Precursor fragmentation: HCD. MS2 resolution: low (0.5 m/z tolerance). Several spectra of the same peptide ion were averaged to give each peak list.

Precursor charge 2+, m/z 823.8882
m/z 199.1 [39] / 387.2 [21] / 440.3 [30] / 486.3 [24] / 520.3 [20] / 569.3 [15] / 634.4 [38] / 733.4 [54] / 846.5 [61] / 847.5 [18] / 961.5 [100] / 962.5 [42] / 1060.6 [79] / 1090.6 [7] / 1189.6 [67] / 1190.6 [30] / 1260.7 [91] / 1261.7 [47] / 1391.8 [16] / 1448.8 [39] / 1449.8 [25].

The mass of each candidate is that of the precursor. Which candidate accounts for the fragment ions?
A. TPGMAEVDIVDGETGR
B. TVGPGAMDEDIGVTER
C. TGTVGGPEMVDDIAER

A
Matching the b and y ions to the spectrum gives 11 for A, 0 for B and 0 for C.

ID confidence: 0.99
Identified fragments: 199.1 (b2) | 387.2 (b4) | 440.3 (b5-H2O) | 569.3 (b6-H2O) | 634.4 (y6) | 733.4 (y7) | 846.5 (y8) | 847.5 (y8 isotope) | 961.5 (y9) | 962.5 (y9 isotope) | 1060.6 (y10) | 1189.6 (y11) | 1190.6 (y11 isotope) | 1260.7 (y12) | 1261.7 (y12 isotope) | 1391.8 (y13) | 1448.8 (y14) | 1449.8 (y14 isotope)